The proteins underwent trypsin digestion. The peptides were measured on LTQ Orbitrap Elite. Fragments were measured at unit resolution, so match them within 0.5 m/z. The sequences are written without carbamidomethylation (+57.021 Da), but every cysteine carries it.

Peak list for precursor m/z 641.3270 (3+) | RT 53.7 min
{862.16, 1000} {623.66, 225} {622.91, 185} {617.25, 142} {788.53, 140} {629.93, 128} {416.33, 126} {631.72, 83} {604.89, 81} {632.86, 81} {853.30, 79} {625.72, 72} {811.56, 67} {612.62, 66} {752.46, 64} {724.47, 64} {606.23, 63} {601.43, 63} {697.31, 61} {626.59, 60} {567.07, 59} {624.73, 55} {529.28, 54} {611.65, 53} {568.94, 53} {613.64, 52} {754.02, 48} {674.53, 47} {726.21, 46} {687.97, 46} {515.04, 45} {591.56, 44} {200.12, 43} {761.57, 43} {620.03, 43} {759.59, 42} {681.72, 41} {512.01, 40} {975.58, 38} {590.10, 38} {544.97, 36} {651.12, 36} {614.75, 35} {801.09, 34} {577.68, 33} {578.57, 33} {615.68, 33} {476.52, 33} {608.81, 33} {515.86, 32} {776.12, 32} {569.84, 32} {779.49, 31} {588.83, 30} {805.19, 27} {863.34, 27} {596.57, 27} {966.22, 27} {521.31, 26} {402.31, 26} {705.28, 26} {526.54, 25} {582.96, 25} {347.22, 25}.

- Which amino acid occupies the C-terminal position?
  R = arginine.

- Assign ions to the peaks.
  416.33 y4+, 529.28 y5+, 975.58 y9+, 617.25 y11++, 674.53 y12++, 788.53 y14++, 862.16 y15++, 200.12 b2+, 347.22 b3+, 623.66 b11-H2O++

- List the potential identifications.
  AQFEVDTRTDTELGALR, confident

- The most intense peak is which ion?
  The peak at m/z 862.16 is assigned to y15++, which represents the last 15 residues (FEVDTRTDTELGALR), charge 2+.